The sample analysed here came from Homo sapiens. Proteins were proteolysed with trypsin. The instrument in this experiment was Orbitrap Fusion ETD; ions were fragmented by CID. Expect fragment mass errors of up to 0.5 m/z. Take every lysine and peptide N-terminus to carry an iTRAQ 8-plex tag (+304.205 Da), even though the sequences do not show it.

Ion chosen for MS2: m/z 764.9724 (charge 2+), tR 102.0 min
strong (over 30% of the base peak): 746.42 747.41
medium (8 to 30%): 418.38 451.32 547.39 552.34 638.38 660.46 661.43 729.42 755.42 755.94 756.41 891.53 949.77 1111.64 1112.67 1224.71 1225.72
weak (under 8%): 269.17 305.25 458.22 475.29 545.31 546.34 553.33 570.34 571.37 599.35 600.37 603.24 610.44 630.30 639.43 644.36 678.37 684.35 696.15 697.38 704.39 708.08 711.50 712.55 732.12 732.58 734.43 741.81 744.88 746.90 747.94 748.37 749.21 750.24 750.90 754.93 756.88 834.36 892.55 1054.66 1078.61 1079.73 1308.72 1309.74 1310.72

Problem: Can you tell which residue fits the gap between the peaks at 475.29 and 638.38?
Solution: The gap comes to 163.09. The residue that fits is tyrosine (Y), residue mass 163.06.

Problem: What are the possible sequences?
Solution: IGYPVMIK [very likely, 95%]

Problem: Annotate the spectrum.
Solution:
418.38	b_1
451.32	y_1
475.29	b_2
546.34	y_2-H2O
547.39	y_2-NH3
610.44	a_3
638.38	b_3
639.43	b_3 13C
678.37	y_3-NH3
755.94	prec-H2O++
834.36	b_5
891.53	y_5
892.55	y_5 13C
1054.66	y_6
1078.61	b_7
1079.73	b_7 13C
1111.64	y_7
1112.67	y_7 13C

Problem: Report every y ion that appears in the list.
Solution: y1, y5, y6 and y7.

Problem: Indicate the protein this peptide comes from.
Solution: Propionyl-CoA carboxylase alpha chain, mitochondrial (PCCA, P05165), residues 212 to 219 (other genes whose proteins hold it: 1).